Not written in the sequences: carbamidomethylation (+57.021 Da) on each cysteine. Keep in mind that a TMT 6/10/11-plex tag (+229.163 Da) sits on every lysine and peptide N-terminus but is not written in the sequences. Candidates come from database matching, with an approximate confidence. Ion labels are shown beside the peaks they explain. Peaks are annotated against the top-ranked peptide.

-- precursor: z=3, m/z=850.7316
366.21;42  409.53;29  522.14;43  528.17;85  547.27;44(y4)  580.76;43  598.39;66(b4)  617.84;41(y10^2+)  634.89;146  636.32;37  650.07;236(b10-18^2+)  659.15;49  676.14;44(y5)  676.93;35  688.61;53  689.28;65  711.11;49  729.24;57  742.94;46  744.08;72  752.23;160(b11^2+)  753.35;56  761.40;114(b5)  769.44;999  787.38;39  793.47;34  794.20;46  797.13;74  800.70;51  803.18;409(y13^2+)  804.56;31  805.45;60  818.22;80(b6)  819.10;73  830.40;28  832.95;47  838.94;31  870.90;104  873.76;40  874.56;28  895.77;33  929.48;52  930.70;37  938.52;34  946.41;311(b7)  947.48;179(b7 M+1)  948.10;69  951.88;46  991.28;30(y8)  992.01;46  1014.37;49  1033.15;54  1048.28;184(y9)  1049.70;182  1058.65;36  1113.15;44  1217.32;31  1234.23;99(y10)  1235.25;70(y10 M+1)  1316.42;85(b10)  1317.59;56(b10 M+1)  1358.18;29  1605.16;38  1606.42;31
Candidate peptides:
* GTPLYGQPSWWGDAEEDEQR | 0.99
PTMs: only the fixed ones | Chemical formula: C110[13C]4H161N28[15N]O38 | Error: +2.7 ppm | Bond coverage: 9 of 19 | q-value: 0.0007 | Protein: Centrosomal protein of 170 kDa (Cep170, Q6A065) | Taxon: Mus musculus | Measured neutral mass: 2549.173 Da | Stretches of unproven order: G1-L4, P8-W10, D13-E15, D17-R20

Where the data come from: The study covers Homo sapiens and Mus musculus. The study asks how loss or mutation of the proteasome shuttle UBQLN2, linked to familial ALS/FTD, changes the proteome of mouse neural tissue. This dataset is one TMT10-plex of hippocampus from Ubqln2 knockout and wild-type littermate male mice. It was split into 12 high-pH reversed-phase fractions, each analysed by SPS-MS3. The sample: material: hippocampus; tmt channels: Ubqln2 knockout and wild type littermates mixed; method: TMT10-plex SPS-MS3, Orbitrap Fusion; fraction: 3. Enzyme used for proteolysis: trypsin. Fragmentation type: CID. Fragment masses are of low resolution, good to about 0.5 m/z.